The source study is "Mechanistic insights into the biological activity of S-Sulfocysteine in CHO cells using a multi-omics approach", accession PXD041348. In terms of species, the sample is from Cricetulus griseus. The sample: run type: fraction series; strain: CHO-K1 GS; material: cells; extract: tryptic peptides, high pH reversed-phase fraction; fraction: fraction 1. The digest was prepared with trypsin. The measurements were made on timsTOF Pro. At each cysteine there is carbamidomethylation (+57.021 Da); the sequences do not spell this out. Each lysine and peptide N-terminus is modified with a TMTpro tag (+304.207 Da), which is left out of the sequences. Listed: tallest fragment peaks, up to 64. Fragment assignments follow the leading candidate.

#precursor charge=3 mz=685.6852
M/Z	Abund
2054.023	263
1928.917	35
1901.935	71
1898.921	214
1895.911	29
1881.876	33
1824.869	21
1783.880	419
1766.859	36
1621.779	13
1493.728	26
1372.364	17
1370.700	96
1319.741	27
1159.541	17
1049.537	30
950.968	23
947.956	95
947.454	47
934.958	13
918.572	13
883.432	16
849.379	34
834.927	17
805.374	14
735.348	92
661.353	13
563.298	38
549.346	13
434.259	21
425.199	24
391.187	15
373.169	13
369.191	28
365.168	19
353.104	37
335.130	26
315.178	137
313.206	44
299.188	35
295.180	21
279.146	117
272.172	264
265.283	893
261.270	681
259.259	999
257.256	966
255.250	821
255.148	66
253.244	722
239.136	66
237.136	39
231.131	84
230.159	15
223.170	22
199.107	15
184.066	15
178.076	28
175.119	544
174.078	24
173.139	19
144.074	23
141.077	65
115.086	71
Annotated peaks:
175.119 y1
272.172 y2
918.572 y5
1621.779 y11
434.259 b1
563.298 b2
735.348 b4
849.379 b5
834.927 b9(2+)
1783.880 b10
255.148 y2-NH3
369.191 y3-H2O
1766.859 b10-NH3
883.432 b10-H2O(2+)
Possible sequences:
- EEGDNCQVKDPR (confidence 0.99)
Chemical formula: C72[13C]14H141N21[15N]4O30S
Calculated monoisotopic mass: 2054.0348 Da
Error: -0.5 ppm
Matched intensity: 18%
Bonds covered: 8 of 11